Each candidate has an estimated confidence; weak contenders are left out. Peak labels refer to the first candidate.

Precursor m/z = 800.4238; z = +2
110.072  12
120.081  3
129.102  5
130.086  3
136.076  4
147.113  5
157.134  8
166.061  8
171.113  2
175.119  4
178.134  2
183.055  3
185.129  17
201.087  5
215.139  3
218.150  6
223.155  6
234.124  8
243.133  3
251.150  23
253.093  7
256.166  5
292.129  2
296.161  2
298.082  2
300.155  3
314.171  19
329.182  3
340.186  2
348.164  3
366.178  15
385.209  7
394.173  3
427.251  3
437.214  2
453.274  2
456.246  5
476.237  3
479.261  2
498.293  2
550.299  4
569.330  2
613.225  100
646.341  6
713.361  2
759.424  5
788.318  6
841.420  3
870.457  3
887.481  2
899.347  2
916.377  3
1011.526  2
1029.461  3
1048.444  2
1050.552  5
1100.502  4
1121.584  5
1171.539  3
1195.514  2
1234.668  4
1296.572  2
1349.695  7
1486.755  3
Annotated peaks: {"251.150": "b2", "366.178": "b3", "110.072": "immonium H", "1349.695": "y12", "646.341": "y6", "223.155": "a2", "218.150": "y2", "129.102": "y1-H2O", "1121.584": "y10", "759.424": "y7", "147.113": "y1", "1050.552": "y9", "550.299": "b5", "136.076": "immonium Y", "1234.668": "y11", "476.237": "y4", "300.155": "internal DLA", "348.164": "b3-H2O", "1486.755": "y13", "130.086": "y1-NH3", "870.457": "y8-NH3", "841.420": "b7", "329.182": "y3-H2O", "437.214": "internal HDLA", "1011.526": "b9", "887.481": "y8", "713.361": "b6", "479.261": "b4"}
Leading candidate: LHDLAYQLGLEEAK
Certainty: very high, 99%
Mass error: +1.6 ppm
Backbone bonds with an ion: 12 of 13
Observed mass: 1598.833 Da

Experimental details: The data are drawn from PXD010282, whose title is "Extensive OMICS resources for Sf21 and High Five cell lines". Species listed for the study: Spodoptera frugiperda and Trichoplusia ni. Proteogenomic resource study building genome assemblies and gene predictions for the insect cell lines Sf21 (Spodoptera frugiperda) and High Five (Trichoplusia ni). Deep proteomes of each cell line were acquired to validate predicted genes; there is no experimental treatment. Sample details: strain: Sf21; material: cells; extract: tryptic peptides, high pH reversed-phase prefractionated; method: MaxQuant Andromeda peak list, HCD FTMS. Proteolysis was carried out with trypsin. Fragment peaks have been charge-reduced to 1+ wherever their charge could be determined.